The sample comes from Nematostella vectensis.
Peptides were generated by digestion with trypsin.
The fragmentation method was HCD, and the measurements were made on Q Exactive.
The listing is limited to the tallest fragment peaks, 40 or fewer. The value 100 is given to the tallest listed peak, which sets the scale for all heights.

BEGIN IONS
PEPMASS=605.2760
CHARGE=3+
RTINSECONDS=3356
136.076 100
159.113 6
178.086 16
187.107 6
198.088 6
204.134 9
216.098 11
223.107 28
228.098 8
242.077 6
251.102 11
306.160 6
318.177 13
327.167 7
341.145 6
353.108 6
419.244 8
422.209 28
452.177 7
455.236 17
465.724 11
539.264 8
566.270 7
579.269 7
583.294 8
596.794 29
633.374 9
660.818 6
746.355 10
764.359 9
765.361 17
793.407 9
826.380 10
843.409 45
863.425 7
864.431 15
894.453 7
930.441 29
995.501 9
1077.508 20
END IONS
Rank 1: YSQDGSVFSPYQHNGK - confident
Mods: none | Calculated mass: 1812.8067 Da | Share of listed intensity explained: 65% | Bond coverage: 10 of 15 | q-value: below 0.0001 | Precursor neutral mass: 1812.806 Da | Stretches of unproven order: Y1-S2, Q3-D4, G5-V7, G15-K16
Peaks accounted for: immonium Y at 136.08; y2-NH3 at 187.11; int SQ-H2O at 198.09; y2 at 204.13; int SQ at 216.10; a2 at 223.11; b2 at 251.10; y3 at 318.18; y7²⁺ at 422.21; y4 at 455.24; y8²⁺ at 465.72; y5-NH3 at 566.27; y5 at 583.29; y12²⁺ at 660.82; y6 at 746.36; y7-NH3 at 826.38; y7 at 843.41; y8 at 930.44; y9 at 1077.51